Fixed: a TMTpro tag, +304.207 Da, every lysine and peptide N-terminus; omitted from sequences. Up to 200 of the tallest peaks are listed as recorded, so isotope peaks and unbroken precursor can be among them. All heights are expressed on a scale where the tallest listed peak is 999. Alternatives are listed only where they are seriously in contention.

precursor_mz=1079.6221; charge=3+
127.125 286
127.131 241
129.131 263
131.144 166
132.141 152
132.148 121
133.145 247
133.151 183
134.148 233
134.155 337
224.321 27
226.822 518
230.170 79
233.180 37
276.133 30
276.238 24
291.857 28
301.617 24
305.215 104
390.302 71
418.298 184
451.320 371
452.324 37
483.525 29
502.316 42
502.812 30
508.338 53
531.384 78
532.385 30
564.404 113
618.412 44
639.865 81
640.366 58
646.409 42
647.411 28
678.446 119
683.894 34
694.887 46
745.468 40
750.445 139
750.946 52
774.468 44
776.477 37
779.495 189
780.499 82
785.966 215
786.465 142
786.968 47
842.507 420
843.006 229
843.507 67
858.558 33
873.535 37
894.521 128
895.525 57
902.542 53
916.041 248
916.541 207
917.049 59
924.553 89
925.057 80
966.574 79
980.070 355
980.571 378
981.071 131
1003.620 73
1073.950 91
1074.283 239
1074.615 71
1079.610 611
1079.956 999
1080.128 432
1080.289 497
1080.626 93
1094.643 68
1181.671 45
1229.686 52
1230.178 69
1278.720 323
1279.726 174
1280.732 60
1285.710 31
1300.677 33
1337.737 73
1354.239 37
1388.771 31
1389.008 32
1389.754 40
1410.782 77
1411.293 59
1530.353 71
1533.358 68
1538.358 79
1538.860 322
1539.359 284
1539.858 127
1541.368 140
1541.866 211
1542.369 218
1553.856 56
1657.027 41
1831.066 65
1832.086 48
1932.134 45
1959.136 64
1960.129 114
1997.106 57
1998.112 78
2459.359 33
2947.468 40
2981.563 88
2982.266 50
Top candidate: LISASARPQTAVALFQPSSLDTNLK
Reliability: 0.99
Mods: only the fixed ones
Molecular formula: C132[13C]14H244N34[15N]4O43
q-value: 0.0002
Protein match: Uncharacterized protein (Bd3774, Q6MGZ1)
Species: Bdellovibrio bacteriovorus
Measured neutral mass: 3235.844 Da
Order not shown by the fragments: A4-S5, A6-R7, P8-V12, S19-L20
Peak annotations: 451.320: y1, 564.404: y2, 678.446: y3, 779.495: y4, 894.521: y5, 1094.643: y7, 1181.671: y8, 1278.720: y9, 639.865: y9++, 1553.856: y11, 418.298: b1, 531.384: b2, 618.412: b3, 776.477: b5, 1003.620: b7, 502.316: b7++, 750.445: b12++, 785.966: b13++, 842.507: b14++, 1831.066: b15, 916.041: b15++, 1959.136: b16, 980.070: b16++, 1229.686: b21++, 1388.771: y10-H2O, 1389.754: y10-NH3, 694.887: y10-H2O++, 390.302: a1, 1073.950: precursor-NH3+++, 276.133: int FQ, 305.215: whole tag, 127.125: tag reporter, 127.131: tag reporter, 129.131: tag reporter, 131.144: tag reporter, 132.141: tag reporter, 132.148: tag reporter, 133.145: tag reporter, 133.151: tag reporter, 134.148: tag reporter, 134.155: tag reporter, 452.324: y1 M+1, 532.385: b2 M+1, 640.366: y9++ M+1, 750.946: b12++ M+1, 780.499: y4 M+1, 786.465: b13++ M+1, 786.968: b13++ M+2, 843.006: b14++ M+1, 843.507: b14++ M+2, 895.525: y5 M+1, 916.541: b15++ M+1, 917.049: b15++ M+2, 980.571: b16++ M+1, 981.071: b16++ M+2, 1074.283: precursor-NH3+++ M+1, 1074.615: precursor-NH3+++ M+2, 1230.178: b21++ M+1, 1279.726: y9 M+1, 1280.732: y9 M+2, 1960.129: b16 M+1

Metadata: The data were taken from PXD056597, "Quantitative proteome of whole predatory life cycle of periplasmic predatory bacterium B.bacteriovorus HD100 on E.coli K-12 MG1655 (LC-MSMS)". The sample was obtained from Bdellovibrio bacteriovorus HD100. Recorded for this sample: strain: HD100 and K-12 MG1655; material: cell pellet; genotype: wild type; medium: Ca/HEPES buffer. Proteins were digested with trypsin. The instrument was Orbitrap Fusion Lumos.